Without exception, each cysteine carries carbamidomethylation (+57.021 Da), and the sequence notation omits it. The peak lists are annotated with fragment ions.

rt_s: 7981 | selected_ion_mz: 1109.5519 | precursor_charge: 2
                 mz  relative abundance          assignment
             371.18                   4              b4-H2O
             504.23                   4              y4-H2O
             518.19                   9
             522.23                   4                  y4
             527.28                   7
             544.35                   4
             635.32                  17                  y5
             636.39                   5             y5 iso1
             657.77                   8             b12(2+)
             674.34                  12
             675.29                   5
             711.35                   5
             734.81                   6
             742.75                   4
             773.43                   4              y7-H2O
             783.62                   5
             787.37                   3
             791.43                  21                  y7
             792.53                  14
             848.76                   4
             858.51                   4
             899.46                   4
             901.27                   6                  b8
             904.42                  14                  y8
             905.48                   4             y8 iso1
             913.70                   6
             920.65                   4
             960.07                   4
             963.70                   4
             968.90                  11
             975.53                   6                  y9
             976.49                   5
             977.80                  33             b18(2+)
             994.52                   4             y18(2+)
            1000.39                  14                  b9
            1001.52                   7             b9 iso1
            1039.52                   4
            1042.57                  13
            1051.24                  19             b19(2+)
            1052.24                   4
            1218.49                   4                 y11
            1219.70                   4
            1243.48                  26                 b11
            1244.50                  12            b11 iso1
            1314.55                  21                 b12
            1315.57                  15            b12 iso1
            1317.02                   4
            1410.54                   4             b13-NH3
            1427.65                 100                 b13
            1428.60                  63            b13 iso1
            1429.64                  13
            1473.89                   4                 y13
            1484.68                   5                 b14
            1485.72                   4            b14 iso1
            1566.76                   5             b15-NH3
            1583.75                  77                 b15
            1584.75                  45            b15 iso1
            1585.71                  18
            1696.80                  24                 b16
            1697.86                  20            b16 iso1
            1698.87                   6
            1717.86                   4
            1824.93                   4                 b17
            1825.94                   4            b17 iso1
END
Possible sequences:
* DDSALNERVNEAIGVLQEFV - 0.99
Elemental formula: C95H152N26O35 | Mass error: -0.9 ppm | Share of listed intensity explained: 76% | Bond coverage: 13 of 19 | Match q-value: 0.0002 | Source protein: Polyadenylate-binding protein, cytoplasmic and nuclear (pab1, P31209) | Position in protein: 626-645 | Protein's organism: Schizosaccharomyces pombe | Observed mass: 2217.089 Da | Order not shown by the fragments: S3-E7, N10-E11

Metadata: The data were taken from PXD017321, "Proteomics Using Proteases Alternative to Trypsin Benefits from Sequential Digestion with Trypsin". Taxon: Schizosaccharomyces pombe OY26. The sample: strain: oy26; material: whole cell lysate; extract: in-gel digest with AspN. Protein digestion was performed with Asp-N. Instrument: LTQ Orbitrap Elite, CID. Fragment masses are of low resolution, good to about 0.5 m/z.